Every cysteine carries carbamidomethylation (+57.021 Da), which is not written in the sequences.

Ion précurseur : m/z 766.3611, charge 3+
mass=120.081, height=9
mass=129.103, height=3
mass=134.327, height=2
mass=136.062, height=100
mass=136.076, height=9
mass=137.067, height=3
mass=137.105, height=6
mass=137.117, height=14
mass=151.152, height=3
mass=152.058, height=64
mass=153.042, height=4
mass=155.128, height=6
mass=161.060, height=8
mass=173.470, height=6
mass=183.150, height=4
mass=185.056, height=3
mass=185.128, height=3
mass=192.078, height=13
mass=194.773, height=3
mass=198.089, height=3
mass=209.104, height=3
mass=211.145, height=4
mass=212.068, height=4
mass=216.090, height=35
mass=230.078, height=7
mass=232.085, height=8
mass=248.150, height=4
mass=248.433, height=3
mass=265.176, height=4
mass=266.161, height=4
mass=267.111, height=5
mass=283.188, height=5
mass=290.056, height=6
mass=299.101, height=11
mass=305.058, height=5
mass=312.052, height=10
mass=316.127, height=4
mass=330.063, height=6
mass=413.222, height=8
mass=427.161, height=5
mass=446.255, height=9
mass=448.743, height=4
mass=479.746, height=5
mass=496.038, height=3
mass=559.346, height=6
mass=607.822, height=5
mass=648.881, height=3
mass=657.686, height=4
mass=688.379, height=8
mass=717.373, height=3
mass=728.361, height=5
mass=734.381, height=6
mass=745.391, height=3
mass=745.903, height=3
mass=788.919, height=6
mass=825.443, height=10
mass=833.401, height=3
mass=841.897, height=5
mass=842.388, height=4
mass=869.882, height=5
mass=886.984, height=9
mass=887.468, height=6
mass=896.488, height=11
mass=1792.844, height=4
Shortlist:
1. DNS(+79.97)QPVHLESTIAHEIYQK(+8.01): confident
Mods: phosphorylation on S3 and a heavy SILAC label on K19
Mass error: -0.1 ppm
Intensity explained: 27%
Bond coverage: 10 of 18
Organism: Homo sapiens
Neutral mass: 2296.061 Da
Annotation:
mass=120.081, height=9 = ?
mass=129.103, height=3 = ?
mass=134.327, height=2 = ?
mass=136.062, height=100 = ?
mass=136.076, height=9 = imm Y
mass=137.067, height=3 = ?
mass=137.105, height=6 = ?
mass=137.117, height=14 = y1-H2O
mass=151.152, height=3 = ?
mass=152.058, height=64 = ?
mass=153.042, height=4 = ?
mass=155.128, height=6 = y1
mass=161.060, height=8 = ?
mass=173.470, height=6 = ?
mass=183.150, height=4 = ?
mass=185.056, height=3 = ?
mass=185.128, height=3 = ?
mass=192.078, height=13 = ?
mass=194.773, height=3 = ?
mass=198.089, height=3 = ?
mass=209.104, height=3 = ?
mass=211.145, height=4 = ?
mass=212.068, height=4 = b2-H2O
mass=216.090, height=35 = ?
mass=230.078, height=7 = b2
mass=232.085, height=8 = ?
mass=248.150, height=4 = ?
mass=248.433, height=3 = ?
mass=265.176, height=4 = y2-H2O
mass=266.161, height=4 = y2-NH3
mass=267.111, height=5 = ?
mass=283.188, height=5 = y2
mass=290.056, height=6 = ?
mass=299.101, height=11 = b3-H3PO4
mass=305.058, height=5 = ?
mass=312.052, height=10 = ?
mass=316.127, height=4 = ?
mass=330.063, height=6 = ?
mass=413.222, height=8 = y6++
mass=427.161, height=5 = b4-H3PO4
mass=446.255, height=9 = y3
mass=448.743, height=4 = y7++
mass=479.746, height=5 = ?
mass=496.038, height=3 = ?
mass=559.346, height=6 = y4
mass=607.822, height=5 = ?
mass=648.881, height=3 = ?
mass=657.686, height=4 = ?
mass=688.379, height=8 = y5
mass=717.373, height=3 = ?
mass=728.361, height=5 = ?
mass=734.381, height=6 = ?
mass=745.391, height=3 = ?
mass=745.903, height=3 = ?
mass=788.919, height=6 = y13++
mass=825.443, height=10 = y6
mass=833.401, height=3 = ?
mass=841.897, height=5 = ?
mass=842.388, height=4 = ?
mass=869.882, height=5 = b15++
mass=886.984, height=9 = y15++
mass=887.468, height=6 = ?
mass=896.488, height=11 = y7
mass=1792.844, height=4 = ?

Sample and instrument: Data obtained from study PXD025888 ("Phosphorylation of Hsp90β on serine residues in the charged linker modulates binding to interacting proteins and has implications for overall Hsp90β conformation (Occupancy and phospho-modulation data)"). The specimen is from Homo sapiens. Data acquired on Orbitrap Fusion.